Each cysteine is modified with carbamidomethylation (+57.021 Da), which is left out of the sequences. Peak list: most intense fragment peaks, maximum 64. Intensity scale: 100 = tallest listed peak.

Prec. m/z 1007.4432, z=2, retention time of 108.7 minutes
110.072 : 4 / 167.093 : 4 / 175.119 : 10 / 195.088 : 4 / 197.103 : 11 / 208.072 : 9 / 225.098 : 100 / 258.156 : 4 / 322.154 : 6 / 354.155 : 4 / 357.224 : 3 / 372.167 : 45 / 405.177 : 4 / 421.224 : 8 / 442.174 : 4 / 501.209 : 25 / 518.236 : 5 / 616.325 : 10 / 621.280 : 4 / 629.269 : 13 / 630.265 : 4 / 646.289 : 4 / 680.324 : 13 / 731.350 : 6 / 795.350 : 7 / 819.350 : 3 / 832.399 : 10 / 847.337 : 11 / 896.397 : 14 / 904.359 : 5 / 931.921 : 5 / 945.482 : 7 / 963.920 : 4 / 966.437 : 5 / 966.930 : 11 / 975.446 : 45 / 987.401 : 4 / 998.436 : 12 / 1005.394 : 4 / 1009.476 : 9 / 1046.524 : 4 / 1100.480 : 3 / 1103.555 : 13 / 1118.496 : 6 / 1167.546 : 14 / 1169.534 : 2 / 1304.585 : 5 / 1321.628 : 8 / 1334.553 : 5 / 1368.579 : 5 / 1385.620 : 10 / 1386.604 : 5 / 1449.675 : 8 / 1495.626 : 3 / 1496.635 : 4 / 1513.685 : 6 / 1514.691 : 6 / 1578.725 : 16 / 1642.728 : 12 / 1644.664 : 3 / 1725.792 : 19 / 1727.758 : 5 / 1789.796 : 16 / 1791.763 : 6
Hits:
  SHFEQW[Dioxidation]GTLTDCVVM[Oxidation]R [90%]
Molecular formula: C85H128N24O29S2
Calculated mass: 2012.8720 Da
Error: -0.1 ppm
Share of listed intensity explained: 86%
Cleavages seen: 14 of 15
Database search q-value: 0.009
Residues the ladder does not order: C12-V13
Ion assignments: [(225.098, "b2"), (975.446, "precursor-CH4SO^2"), (372.167, "b3"), (501.209, "b4"), (1725.792, "y14-CH4SO"), (1789.796, "y14"), (1578.725, "y13-CH4SO"), (1167.546, "y10"), (896.397, "y7"), (680.324, "y5"), (1103.555, "y10-CH4SO"), (629.269, "b5"), (998.436, "precursor-H2O^2"), (1642.728, "y13"), (847.337, "b6"), (197.103, "a2"), (616.325, "y5-CH4SO"), (175.119, "y1"), (1385.620, "y11"), (832.399, "y7-CH4SO"), (1009.476, "y8"), (1321.628, "y11-CH4SO"), (1449.675, "y12-CH4SO"), (421.224, "y3"), (795.350, "y6"), (945.482, "y8-CH4SO"), (1514.691, "y12 isotope"), (1513.685, "y12"), (1118.496, "b9"), (322.154, "y2"), (731.350, "y6-CH4SO"), (1334.553, "b11"), (1368.579, "y11-NH3"), (904.359, "b7"), (258.156, "y2-CH4SO"), (1005.394, "b8"), (1496.635, "y12-NH3"), (963.920, "y15^2"), (987.401, "b8-H2O"), (110.072, "immonium H"), (1046.524, "y9-CH4SO"), (354.155, "b3-H2O"), (405.177, "int. FEQ"), (357.224, "y3-CH4SO"), (1100.480, "b9-H2O")]

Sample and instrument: For digestion, trypsin was used. Setup: Q Exactive, HCD.